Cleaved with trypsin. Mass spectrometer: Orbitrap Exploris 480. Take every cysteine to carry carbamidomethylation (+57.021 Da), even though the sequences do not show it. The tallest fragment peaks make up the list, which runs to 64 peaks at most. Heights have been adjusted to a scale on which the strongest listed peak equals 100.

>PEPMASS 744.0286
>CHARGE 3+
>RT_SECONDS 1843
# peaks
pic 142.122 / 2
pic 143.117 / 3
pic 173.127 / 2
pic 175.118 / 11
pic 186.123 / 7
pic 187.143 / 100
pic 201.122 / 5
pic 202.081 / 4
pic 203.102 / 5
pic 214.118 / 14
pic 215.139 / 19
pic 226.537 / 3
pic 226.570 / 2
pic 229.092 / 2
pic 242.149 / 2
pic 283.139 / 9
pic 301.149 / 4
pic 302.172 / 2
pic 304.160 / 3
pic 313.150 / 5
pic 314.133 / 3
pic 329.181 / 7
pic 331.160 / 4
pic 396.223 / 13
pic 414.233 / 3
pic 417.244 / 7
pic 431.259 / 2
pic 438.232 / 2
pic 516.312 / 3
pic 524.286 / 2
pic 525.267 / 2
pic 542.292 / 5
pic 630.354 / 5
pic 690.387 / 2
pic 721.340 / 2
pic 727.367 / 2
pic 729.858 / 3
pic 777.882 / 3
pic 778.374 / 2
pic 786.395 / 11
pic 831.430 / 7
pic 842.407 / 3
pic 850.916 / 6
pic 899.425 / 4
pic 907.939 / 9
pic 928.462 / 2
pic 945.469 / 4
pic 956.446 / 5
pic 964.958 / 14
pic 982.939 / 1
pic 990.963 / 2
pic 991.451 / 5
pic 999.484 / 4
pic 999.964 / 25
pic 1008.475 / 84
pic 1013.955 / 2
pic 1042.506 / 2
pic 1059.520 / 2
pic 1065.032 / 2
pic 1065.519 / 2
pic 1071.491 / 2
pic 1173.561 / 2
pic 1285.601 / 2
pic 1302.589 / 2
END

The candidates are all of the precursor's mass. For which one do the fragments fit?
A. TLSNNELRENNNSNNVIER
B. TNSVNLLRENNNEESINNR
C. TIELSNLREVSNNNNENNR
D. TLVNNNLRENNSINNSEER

Answer: A (TLSNNELRENNNSNNVIER).

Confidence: 0.99
Peak labels: 173.13 int. LS-CO | 175.12 y1 | 186.12 int. NV-CO | 187.14 a2 | 201.12 int. LS | 202.08 int. SN | 214.12 int. NV | 215.14 b2 | 229.09 int. NN | 302.17 b3 | 304.16 y2 | 417.24 y3 | 516.31 y4 | 630.35 y5 | 721.34 y12-NH3++ | 727.37 y6-NH3 | 729.86 y12++ | 777.88 y13-NH3++ | 786.40 y13++ | 831.43 y7 | 842.41 y14-NH3++ | 850.92 y14++ | 899.43 y15-NH3++ | 907.94 y15++ | 945.47 y8 | 956.45 y16-NH3++ | 964.96 y16++ | 999.96 y17-NH3++ | 1008.48 y17++ | 1059.52 y9 | 1173.56 y10 | 1285.60 b11 | 1302.59 y11